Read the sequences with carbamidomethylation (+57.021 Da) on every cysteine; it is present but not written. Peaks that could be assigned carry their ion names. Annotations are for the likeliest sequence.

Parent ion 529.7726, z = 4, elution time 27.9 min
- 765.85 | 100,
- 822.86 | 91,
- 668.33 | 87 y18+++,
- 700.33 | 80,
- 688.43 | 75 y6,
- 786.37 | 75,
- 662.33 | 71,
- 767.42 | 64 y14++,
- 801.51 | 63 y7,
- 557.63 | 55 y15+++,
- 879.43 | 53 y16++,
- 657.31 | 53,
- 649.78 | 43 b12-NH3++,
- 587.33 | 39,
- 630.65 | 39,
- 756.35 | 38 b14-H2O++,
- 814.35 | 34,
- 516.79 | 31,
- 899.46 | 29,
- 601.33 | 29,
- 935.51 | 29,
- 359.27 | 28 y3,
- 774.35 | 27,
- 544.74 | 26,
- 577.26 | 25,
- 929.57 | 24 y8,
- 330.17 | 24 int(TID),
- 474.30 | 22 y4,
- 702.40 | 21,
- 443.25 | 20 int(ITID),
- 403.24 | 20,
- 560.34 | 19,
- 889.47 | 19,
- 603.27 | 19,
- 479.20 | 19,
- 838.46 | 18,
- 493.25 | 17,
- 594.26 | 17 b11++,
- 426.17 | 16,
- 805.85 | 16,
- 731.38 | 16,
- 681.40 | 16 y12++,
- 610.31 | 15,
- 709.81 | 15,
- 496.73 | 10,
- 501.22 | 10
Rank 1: LNMSHGDHASHQITIDLVK
Est. probability: 99%
Mods: none | Error: +3.9 ppm | Share of listed intensity explained: 38% | Bond coverage: 10 of 18 | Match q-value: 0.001 | From protein: Plastidial pyruvate kinase 3, chloroplastic (PKP3, Q93Z53) | Stretches of unproven order: N2-M3, G6-D7, H8-H11, T14-I15, L17-K19

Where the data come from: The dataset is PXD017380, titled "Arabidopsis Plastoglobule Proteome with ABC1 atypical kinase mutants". Species of origin: Arabidopsis thaliana. Experimental condition: strain: Col-0; time: 2.5 weeks growth; medium: soil, 16 hour photoperiod. The proteins were cleaved with trypsin. Run on Q Exactive.